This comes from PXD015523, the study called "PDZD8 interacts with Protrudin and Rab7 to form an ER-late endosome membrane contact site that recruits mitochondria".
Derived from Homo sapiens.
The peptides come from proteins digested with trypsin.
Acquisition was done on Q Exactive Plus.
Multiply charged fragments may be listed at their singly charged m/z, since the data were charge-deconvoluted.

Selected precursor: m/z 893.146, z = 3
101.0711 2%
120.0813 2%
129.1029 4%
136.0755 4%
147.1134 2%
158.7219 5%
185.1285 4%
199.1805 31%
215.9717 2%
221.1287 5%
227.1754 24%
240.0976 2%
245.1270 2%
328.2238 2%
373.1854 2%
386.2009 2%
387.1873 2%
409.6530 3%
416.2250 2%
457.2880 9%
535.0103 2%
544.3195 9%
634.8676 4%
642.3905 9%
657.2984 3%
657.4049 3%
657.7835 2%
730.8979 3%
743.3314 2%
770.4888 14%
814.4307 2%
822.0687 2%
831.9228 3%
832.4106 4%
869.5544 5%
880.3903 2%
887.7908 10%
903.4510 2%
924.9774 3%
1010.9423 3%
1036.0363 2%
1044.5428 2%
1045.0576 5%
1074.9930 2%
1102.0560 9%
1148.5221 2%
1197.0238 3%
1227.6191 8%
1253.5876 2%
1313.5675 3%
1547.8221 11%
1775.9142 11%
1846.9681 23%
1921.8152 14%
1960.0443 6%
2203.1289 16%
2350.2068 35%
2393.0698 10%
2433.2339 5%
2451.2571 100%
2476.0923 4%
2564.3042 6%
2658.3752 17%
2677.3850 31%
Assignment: ILTFDQLALDSPKGC[Trioxidation]GTVLLSGPRK
Match confidence: 80%
Peak assignments:
2451.2571,y23
2350.2068,y22
199.1805,a2
227.1754,b2
1846.9681,y18
2203.1289,y21
770.4888,y7
1775.9142,y17
1547.8221,y15
457.2880,y4
544.3195,y5
1960.0443,y19
2433.2339,y23-18
869.5544,y8
129.1029,y1-18
185.1285,internal-LA
657.4049,y6
730.8979,y14^2
831.9228,y16^2
387.1873,internal-ALDS
120.0813,immonium F
328.2238,b3
101.0711,immonium Q
814.4307,b7-17
1036.0363,y20-17^2
147.1134,y1